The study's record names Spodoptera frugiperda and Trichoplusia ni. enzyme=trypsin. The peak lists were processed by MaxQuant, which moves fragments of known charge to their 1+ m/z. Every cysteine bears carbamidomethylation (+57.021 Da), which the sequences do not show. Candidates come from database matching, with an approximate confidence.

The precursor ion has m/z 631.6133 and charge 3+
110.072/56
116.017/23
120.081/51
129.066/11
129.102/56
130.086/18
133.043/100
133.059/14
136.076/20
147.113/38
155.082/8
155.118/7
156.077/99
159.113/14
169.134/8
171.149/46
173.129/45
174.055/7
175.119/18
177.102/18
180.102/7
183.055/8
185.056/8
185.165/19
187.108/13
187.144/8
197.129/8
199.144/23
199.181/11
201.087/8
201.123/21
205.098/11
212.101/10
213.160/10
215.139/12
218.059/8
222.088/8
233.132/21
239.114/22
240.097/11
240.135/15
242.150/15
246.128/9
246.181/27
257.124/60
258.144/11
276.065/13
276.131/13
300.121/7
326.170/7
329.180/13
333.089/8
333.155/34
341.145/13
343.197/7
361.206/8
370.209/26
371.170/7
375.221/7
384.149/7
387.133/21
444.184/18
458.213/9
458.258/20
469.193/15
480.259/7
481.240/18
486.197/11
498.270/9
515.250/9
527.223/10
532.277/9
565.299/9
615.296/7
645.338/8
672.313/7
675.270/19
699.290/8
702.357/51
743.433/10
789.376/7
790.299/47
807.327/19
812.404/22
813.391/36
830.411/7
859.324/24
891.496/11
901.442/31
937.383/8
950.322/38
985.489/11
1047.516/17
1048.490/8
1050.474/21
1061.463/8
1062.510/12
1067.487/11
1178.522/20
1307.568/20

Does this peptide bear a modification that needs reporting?
No.

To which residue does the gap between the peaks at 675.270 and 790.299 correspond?
The separation is 115.029, consistent with aspartate (D) at residue mass 115.027.

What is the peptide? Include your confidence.
KEAEGCDCLQGFQLTH
Reliability: almost certain, 99%

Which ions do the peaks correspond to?
H immonium (110.072), F immonium (120.081), y2++ (129.066), C(cam) immonium (133.043), y1 (156.077), y2-H2O (239.114), b2-H2O (240.135), y2 (257.124), b2 (258.144), b3 (329.180), internal QGF (333.155), internal QLT (343.197), y3 (370.209), y4-H2O (480.259), y4-NH3 (481.240), y4 (498.270), b5 (515.250), y5 (645.338), b6 (675.270), y6 (702.357), b7 (790.299), y7-H2O (812.404), y7-NH3 (813.391), y7 (830.411), b8 (950.322)

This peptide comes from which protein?
Tubulin beta chain (SFRICE_014920, A0A2H1VXQ4, Spodoptera frugiperda), residues 122 to 137 (not unique: other genes encoding it, 5).

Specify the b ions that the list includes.
b2, b3, b5, b6, b7 and b8.

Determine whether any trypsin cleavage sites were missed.
Yes: after K1 (1 in all).

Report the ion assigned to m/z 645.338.
Identity of m/z 645.338: y5 - the last 5 residues (FQLTH), charge 1+.